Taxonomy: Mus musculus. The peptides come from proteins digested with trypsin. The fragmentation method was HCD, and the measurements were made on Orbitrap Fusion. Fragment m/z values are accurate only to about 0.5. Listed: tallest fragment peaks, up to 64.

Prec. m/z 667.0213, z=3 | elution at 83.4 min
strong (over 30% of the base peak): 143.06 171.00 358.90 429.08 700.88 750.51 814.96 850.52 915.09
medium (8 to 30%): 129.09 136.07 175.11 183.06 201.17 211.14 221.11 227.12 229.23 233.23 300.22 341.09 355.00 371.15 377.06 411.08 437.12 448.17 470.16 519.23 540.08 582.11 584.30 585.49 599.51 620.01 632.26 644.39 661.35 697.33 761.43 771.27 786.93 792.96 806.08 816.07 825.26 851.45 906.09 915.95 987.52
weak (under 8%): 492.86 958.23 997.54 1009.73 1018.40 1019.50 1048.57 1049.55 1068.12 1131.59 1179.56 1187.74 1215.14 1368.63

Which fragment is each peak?
143.06 a2
171.00 b2
175.11 y1
300.22 b3
371.15 b4
377.06 y3
448.17 y4
519.23 y5
620.01 b11++
632.26 y6
644.39 y11++
661.35 p-H2O+++
700.88 y12++
750.51 y13++
761.43 y7
806.08 y14-H2O++
814.96 y14++
850.52 y15++
906.09 y16-H2O++
915.09 y16++
1018.40 y9
1131.59 y10

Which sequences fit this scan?
1) GLEAEVLRLQEELAASDR (99%)

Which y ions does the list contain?
y1, y3, y4, y5, y6, y7, y9, y10, y11, y12, y13, y14, y15 and y16.